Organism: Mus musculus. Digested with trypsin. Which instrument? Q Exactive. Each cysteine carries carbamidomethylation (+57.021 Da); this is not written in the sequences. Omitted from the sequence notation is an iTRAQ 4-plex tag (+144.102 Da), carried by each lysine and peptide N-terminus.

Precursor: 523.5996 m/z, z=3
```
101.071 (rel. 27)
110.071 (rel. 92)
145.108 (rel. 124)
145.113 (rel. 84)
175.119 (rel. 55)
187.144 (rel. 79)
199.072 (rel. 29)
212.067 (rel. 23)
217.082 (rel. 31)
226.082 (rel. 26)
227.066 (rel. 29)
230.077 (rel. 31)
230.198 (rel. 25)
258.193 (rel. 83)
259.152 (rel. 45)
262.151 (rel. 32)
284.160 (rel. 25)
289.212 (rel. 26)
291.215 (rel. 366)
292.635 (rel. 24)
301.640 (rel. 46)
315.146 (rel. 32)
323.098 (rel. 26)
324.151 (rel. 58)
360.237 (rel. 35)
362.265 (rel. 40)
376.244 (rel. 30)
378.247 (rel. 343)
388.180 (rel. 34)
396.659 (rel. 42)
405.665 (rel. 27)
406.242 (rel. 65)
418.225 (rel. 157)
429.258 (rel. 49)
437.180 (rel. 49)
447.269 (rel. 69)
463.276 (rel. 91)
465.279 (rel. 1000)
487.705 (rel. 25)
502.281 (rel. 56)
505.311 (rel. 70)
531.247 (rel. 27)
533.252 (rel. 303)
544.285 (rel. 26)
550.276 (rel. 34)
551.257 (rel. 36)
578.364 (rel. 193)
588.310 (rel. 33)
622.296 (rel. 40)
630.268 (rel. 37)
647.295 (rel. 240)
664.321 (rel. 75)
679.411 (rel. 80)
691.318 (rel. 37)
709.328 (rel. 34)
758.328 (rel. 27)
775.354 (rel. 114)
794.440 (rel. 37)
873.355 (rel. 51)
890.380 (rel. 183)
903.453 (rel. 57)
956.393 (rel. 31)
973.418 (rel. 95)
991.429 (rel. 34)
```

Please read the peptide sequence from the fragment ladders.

Precursor neutral mass is 1567.777 Da (m/z 523.5996, charge state 3+).

From a start of water plus a proton (19.018), the y ions read from the C-terminal end:
y1 291.215: +272.197 = K(+144.10)
y2 378.247: +87.032 = S
y3 465.279: +87.032 = S
y4 578.364: +113.085 = L/I
y5 679.411: +101.047 = T
y6 794.440: +115.029 = D
End of the y ladder to MH+: 774.34 = an unassigned stretch

In the b series, reading runs from the N-terminus and begins at a proton (1.007):
b1 258.193: +257.186 = L/I with the terminal +144.10
b2 418.225: +160.032 = C(+57.02)
b3 533.252: +115.027 = D
b4 647.295: +114.043 = N
b5 775.354: +128.059 = Q
b6 890.380: +115.026 = D
b7 991.429: +101.049 = T

Answer: the peptide is ICDNQDTISSK, with calculated mass 1567.776 Da. The mass differences alone cannot distinguish L from I.

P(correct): 99%
Explained peaks: 291.215 (y1); 378.247 (y2); 465.279 (y3); 578.364 (y4); 679.411 (y5); 794.440 (y6); 258.193 (b1); 418.225 (b2); 533.252 (b3); 647.295 (b4); 775.354 (b5); 890.380 (b6); 991.429 (b7); 360.237 (y2-H2O); 447.269 (y3-H2O); 630.268 (b4-NH3); 758.328 (b5-NH3); 873.355 (b6-NH3); 973.418 (b7-H2O); 230.198 (a1); 199.072 (DT-H2O internal); 217.082 (DT internal); 230.077 (DN internal); 101.071 (imm. Q); 145.108 (whole tag)